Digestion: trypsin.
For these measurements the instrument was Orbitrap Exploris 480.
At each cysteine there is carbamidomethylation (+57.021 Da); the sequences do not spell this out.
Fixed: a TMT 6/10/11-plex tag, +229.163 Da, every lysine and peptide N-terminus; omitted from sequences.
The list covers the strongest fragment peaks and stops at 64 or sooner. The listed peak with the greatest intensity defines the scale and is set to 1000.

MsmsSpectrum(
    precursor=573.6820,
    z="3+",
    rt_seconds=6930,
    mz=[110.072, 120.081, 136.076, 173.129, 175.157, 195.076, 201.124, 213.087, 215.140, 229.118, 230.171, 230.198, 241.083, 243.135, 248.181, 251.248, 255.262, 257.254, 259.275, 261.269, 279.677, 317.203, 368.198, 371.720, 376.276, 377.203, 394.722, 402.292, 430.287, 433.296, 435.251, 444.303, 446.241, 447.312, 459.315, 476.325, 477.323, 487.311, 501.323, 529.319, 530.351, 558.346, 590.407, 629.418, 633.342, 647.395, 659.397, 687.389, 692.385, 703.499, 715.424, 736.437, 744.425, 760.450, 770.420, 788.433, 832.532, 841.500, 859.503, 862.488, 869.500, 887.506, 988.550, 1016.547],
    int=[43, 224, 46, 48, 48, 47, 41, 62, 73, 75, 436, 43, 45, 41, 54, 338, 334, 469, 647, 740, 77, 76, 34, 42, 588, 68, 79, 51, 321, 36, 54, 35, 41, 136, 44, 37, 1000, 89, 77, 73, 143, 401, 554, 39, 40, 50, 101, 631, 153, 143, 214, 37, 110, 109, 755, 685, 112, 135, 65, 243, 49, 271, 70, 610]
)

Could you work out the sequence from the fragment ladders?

Precursor m/z 573.6820, charge 3+, neutral mass 1718.024 Da.

From a start of water plus a proton (19.018), the y ions read from the C-terminal end:
y1 376.276: +357.258 = K(+229.16)
y2 477.323: +101.047 = T
y3 590.407: +113.084 = L/I
y4 703.499: +113.092 = L/I
y5 832.532: +129.033 = E
Remainder from the last y ion to MH+: 886.50 = a gap of unknown composition

We read the b series from the N-terminus, starting from a proton (1.007):
b1 317.203: +316.196 = S with the terminal +229.16
b2 430.287: +113.084 = L/I
b3 558.346: +128.059 = Q
b4 687.389: +129.043 = possibly E
b5 788.433: +101.044 = T
b6 887.506: +99.073 = V
b7 1016.547: +129.041 = E

Reading, N- to C-terminus: SLQ[129.043 Da]TVELLTK (unresolved stretches are given as masses). Any L could be I.

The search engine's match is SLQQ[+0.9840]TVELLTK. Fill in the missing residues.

- Q[+0.9840]: calculated 129.043, observed 129.043
The peptide's calculated mass is 1718.023 Da.

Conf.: very high
Matched peaks:
- 173.129: int(TV-CO)
- 201.124: int(TV)
- 215.140: int(LT)
- 229.118: int(VE)
- 230.171: tag ion
- 243.135: int(EL)
- 317.203: b1
- 376.276: y1
- 402.292: a2
- 430.287: b2
- 459.315: y2-H2O
- 477.323: y2
- 530.351: a3
- 558.346: b3
- 590.407: y3
- 659.397: a4
- 687.389: b4
- 703.499: y4
- 770.420: b5-H2O
- 788.433: b5
- 832.532: y5
- 869.500: b6-H2O
- 887.506: b6
- 988.550: a7
- 1016.547: b7